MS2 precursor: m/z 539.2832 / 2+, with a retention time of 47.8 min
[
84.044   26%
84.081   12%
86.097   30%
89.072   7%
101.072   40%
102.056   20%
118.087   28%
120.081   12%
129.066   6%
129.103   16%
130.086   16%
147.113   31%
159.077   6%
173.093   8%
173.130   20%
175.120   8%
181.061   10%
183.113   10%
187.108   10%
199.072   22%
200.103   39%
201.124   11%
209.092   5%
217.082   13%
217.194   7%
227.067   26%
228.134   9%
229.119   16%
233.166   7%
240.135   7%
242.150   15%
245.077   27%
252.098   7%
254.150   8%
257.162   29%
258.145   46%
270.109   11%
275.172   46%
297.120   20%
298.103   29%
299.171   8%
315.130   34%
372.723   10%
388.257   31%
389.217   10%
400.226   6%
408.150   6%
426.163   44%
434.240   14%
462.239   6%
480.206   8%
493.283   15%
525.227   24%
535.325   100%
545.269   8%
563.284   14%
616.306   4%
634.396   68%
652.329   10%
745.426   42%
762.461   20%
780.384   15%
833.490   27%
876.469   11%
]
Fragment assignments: 147.11 -> y1; 275.17 -> y2; 388.26 -> y3; 535.33 -> y4; 634.40 -> y5; 762.46 -> y6; 833.49 -> y7; 245.08 -> b2; 129.10 -> y1-H2O; 130.09 -> y1-NH3; 257.16 -> y2-H2O; 258.15 -> y2-NH3; 745.43 -> y6-NH3; 227.07 -> b2-H2O; 298.10 -> b3-H2O; 426.16 -> b4-H2O; 525.23 -> b5-H2O; 102.06 -> a1; 217.08 -> a2; 200.10 -> internal AQ; 228.13 -> internal QV; 242.15 -> internal IQ; 299.17 -> internal AQV; 315.13 -> internal DAQ; 389.22 -> internal FIQ; 84.04 -> immonium E-H2O; 84.08 -> immonium K-NH3; 86.10 -> immonium L/I; 101.07 -> immonium Q; 120.08 -> immonium F
Peptide call: EDAQVFIQK
ID confidence: 0.99
Alternative assignments: nothing close
Chemical formula: C48H76N12O16
Monoisotopic mass: 1076.5502 Da
Precursor error: +1.5 ppm
Backbone bonds with an ion: 7 of 8
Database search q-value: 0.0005
From protein: CST complex subunit CTC1 (CTC1, Q2NKJ3)
Position in protein: 17-25

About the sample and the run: The sample was taken from Homo sapiens. Conditions of this sample: extract: MHC class I immunoprecipitated peptides. No digest: the peptides were measured without adding a protease. Measured on orbitrap.